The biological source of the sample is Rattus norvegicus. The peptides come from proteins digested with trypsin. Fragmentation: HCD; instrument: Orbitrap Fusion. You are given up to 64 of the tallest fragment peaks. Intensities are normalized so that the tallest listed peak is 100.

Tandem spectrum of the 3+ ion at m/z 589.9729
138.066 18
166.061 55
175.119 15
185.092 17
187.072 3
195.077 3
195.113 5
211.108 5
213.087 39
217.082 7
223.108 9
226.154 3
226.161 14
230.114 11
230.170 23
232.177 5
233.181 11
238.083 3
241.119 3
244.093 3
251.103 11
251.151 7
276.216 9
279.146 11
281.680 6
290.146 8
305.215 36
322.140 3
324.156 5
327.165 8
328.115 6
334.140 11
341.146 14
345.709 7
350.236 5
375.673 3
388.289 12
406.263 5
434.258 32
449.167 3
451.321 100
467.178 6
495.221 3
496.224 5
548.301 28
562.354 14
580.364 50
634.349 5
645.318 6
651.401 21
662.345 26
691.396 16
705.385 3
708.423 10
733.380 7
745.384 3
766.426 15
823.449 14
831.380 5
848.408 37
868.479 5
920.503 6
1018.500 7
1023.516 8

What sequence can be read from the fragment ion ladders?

With m/z 589.9729 and charge 3+, the precursor has a neutral mass of 1766.897 Da.

y-ion series, C-terminus onward, starting at 19.018 (water plus a proton):
y1 451.321: +432.303 = K(+304.21)
y2 580.364: +129.043 = E
y3 708.423: +128.059 = Q
y4 823.449: +115.026 = D
y5 920.503: +97.054 = P
Mass difference, last y ion to MH+: 847.40 = an unresolved gap

For the b series, read from the N-terminus and start from a proton (1.007):
b1 434.258: +433.251 = E with the terminal +304.21
b2 548.301: +114.043 = N
b3 662.345: +114.044 = N
b4 733.380: +71.035 = A
b5 848.408: +115.028 = D

The match is [TMTpro]-ENNADPDQEK[TMTpro] (calculated mass 1766.893 Da).

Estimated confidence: 0.99
Explained peaks:
ion	m/z
int. DP-CO	185.09
int. AD	187.07
int. DP	213.09
int. DQ	244.09
y2-H2O++	281.68
whole tag	305.22
int. DPD	328.12
int. PDQ	341.15
y3-H2O++	345.71
a1	406.26
b1	434.26
y1	451.32
b2	548.30
y2-H2O	562.35
y2	580.36
a3	634.35
b3-NH3	645.32
b3	662.35
y3-NH3	691.40
a4	705.39
y3	708.42
b4	733.38
y4	823.45
b5-NH3	831.38
b5	848.41
y5	920.50
y6-NH3	1018.50